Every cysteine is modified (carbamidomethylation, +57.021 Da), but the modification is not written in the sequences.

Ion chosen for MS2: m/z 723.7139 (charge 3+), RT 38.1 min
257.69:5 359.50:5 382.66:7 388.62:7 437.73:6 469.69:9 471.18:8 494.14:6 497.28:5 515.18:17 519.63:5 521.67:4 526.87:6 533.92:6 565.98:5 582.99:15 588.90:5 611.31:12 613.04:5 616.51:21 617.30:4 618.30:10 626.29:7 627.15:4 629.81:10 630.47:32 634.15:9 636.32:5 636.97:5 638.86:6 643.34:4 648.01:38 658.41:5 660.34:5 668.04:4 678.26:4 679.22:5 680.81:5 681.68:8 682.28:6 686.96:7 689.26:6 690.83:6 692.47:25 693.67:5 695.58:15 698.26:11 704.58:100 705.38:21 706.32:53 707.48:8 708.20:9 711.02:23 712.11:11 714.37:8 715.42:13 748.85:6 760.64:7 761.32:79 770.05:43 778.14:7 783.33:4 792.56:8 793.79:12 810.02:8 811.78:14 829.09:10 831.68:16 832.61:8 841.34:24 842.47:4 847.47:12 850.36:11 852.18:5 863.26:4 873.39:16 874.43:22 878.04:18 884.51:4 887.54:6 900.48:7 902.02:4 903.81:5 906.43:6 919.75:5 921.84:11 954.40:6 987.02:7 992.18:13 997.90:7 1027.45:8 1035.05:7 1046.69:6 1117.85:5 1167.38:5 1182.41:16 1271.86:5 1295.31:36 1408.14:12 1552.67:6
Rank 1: ILSGVIQPTTGDIIMDPNER
Match probability: 0.90
PTMs: none | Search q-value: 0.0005 | Source protein: ATPase subunit of ABC transporter with duplicated ATPase domains (C8U37_1239, A0A2T5IBQ4) | Residues: 46-65 | Precursor neutral mass: 2168.120 Da | Stretches of unproven order: I1-V5, Q7-P8, T9-D12, P17-E19
Identified fragments:
y4	515.18
y11^2 or y5	630.47
b13^2	648.01
y12^2	681.68
b14^2	704.58
y6	761.32
b15^2	770.05
y14^2	793.79
y15-H2O^2	841.34
y15^2	850.36
y7	874.43
b19^2	997.90
b12	1182.41
b13	1295.31

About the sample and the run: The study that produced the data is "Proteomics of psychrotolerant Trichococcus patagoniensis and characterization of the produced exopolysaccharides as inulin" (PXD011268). The material is from Trichococcus patagoniensis. Conditions of this sample: strain: DSM 18806T; material: cells; treatment: growth at 30 °C; extract: French press lysate, in-gel tryptic digest; fraction: gel slice b. The enzyme used for digestion was trypsin. The measurements used LTQ Orbitrap as the mass spectrometer and CID for fragmentation. Fragments were measured at unit resolution, so match them within 0.5 m/z.